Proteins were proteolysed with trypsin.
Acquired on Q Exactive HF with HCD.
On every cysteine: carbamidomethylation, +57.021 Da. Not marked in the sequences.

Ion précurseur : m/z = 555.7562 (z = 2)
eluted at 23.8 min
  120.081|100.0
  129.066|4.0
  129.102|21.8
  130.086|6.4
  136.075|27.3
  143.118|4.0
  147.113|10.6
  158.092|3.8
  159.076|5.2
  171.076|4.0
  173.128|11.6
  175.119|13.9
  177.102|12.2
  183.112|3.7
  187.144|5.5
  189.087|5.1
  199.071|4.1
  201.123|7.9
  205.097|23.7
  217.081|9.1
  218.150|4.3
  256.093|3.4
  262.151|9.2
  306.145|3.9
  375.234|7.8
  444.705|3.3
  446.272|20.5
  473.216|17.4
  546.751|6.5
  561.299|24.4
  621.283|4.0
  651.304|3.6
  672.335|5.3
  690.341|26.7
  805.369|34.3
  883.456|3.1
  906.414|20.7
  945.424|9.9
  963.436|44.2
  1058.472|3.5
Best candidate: FGTDEDALSR (confidence 0.99)
Calculated mass: 1109.4989 Da
Error: -1.0 ppm
Bonds covered: 9 of 9
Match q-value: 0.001
Residues the ladder does not order: none
Peak identities: immonium F 120.08; y(1)-NH3+ 158.09; internal GT 159.08; internal LS-CO 173.13; y(1)+ 175.12; a(2)+ 177.10; internal LS-H2O 183.11; internal TD-CO 189.09; internal TD-H2O 199.07; internal LS 201.12; b(2)+ 205.10; internal TD 217.08; y(2)+ 262.15; b(3)+ 306.15; y(3)+ 375.23; y(8)-H2O++ 444.71; y(4)+ 446.27; y(9)-H2O++ 473.22; p-H2O++ 546.75; y(5)+ 561.30; y(6)-H2O+ 672.34; y(6)+ 690.34; y(7)+ 805.37; y(8)+ 906.41; y(9)-H2O+ 945.42; y(9)+ 963.44